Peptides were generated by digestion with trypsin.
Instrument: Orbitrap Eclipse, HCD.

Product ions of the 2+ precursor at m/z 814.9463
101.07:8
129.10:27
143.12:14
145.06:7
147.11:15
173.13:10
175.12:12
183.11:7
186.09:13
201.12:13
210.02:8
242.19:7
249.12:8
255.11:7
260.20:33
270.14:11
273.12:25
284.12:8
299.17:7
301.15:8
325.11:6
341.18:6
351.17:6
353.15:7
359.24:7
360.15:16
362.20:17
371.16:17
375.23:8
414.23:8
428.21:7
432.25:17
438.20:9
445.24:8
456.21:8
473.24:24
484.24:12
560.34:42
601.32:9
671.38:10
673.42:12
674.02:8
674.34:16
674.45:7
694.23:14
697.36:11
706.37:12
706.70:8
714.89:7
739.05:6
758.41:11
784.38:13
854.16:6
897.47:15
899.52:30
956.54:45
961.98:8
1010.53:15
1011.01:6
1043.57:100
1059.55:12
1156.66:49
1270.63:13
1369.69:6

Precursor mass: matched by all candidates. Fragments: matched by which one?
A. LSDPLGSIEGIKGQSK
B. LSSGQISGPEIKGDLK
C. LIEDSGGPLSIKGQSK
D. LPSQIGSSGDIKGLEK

B, peptide LSSGQISGPEIKGDLK. The matched b and y ions number 5 for A, 16 for B, 3 for C and 2 for D.

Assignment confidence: 0.99
Fragment assignments:
y10: 1043.57
y11: 1156.66
y9: 956.54
y5: 560.34
y2: 260.20
y8: 899.52
y1-H2O: 129.10
internal SGQ: 273.12
b5: 473.24
y4: 432.25
internal SGPE: 371.16
internal SSGQ: 360.15
y1: 147.11
internal GQ: 186.09
b2: 201.12
y6: 673.42
y14-NH3++: 706.37
b3-H2O: 270.14
y15++: 758.41
y13++: 671.38
a2: 173.13
internal GPE: 284.12
internal KGD: 301.15
b5-NH3: 456.21
a5: 445.24
y4-H2O: 414.23
y3: 375.23
Imm-Q: 101.07
internal SGQ-H2O: 255.11
y2-H2O: 242.19
internal GQI: 299.17
b2-H2O: 183.11
y14++: 714.89
internal SG: 145.06
b14: 1369.69